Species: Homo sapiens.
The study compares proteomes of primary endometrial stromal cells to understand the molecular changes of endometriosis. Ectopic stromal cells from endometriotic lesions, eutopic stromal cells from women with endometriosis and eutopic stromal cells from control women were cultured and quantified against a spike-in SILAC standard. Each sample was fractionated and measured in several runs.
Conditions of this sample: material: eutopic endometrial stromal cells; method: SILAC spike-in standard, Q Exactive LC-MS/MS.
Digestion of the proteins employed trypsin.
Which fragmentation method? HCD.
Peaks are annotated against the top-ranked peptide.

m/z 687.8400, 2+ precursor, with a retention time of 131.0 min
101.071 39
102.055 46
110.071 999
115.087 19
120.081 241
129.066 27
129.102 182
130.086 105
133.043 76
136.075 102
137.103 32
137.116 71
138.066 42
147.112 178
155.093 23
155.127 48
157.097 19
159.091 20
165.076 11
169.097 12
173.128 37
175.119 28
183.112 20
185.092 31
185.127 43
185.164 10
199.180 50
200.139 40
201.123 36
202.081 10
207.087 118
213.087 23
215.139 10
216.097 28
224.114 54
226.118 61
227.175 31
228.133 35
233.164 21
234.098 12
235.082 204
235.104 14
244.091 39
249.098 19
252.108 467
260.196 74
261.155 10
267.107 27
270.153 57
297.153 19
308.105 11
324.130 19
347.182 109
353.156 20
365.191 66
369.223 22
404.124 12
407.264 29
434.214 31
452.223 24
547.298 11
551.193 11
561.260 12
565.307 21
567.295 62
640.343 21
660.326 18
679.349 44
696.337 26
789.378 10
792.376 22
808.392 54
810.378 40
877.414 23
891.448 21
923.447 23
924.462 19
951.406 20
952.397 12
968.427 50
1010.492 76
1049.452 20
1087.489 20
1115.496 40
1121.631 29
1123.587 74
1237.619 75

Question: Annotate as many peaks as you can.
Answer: 147.112 y1 | 260.196 y2 | 407.264 y3 | 567.295 y4 | 696.337 y5 | 810.378 y6 | 1010.492 y8 | 1123.587 y9 | 1237.619 y10 | 252.108 b2 | 365.191 b3 | 452.223 b4 | 565.307 b5 | 679.349 b6 | 808.392 b7 | 968.427 b8 | 1115.496 b9 | 129.102 y1-H2O | 130.086 y1-NH3 | 234.098 b2-H2O | 235.082 b2-NH3 | 347.182 b3-H2O | 434.214 b4-H2O | 547.298 b5-H2O | 224.114 a2 | 1087.489 a9 | 173.128 LS-CO internal | 183.112 LS-H2O internal | 200.139 NL-CO internal | 201.123 LS internal | 216.097 NE-CO internal | 228.133 NL internal | 244.091 NE internal | 308.105 C(+57.02)F internal | 404.124 NEC(+57.02) internal | 551.193 NEC(+57.02)F internal | 102.055 immonium E | 110.071 immonium H | 120.081 immonium F | 133.043 immonium C(cam)

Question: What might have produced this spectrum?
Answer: {"HNLSLNEC(+57.02)FIK": 0.90}